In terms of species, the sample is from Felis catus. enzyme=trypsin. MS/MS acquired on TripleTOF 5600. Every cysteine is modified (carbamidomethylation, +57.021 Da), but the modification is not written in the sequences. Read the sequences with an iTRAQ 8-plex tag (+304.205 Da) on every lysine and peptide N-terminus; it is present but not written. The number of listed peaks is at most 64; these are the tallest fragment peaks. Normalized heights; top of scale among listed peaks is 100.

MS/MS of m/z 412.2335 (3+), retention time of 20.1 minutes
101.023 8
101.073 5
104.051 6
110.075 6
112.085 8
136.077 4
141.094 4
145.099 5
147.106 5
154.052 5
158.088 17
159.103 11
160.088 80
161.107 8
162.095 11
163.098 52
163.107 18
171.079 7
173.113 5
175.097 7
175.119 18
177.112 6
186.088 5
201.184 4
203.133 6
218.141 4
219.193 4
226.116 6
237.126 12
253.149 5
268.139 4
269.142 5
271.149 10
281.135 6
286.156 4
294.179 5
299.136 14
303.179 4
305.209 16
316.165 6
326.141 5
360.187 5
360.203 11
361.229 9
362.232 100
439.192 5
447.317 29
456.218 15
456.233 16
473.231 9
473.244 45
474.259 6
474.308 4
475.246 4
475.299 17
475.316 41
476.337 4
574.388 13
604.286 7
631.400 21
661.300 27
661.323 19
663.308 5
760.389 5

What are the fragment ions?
{"y1 +R": 175.119, "y2 +Q": 303.179, "y3 +G": 360.203, "y4 +P[Oxidation]": 473.244, "y4++": 237.126, "y5 +M": 604.286, "y6 +G": 661.300, "y7 +V": 760.389, "b1 +G": 362.232, "b2 +I": 475.316, "b3 +V": 574.388, "b4 +G": 631.400, "y2-NH3": 286.156, "y4-NH3": 456.218, "a2": 447.317, "internal GQ": 186.088, "internal P[Oxidation]GQ": 299.136, "Imm-M": 104.051, "Imm-R-NH3": 112.085}

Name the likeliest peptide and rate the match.
GIVGMP[Oxidation]GQR, probability 99%

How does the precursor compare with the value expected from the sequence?
The calculated value is m/z 412.2342, and the resulting error is -1.6 ppm.

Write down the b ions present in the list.
b1, b2, b3 and b4.

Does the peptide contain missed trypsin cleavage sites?
No.

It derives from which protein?
Collagen type V alpha 2 chain (COL5A2, A0ABI7YY60), residues 993 to 1001.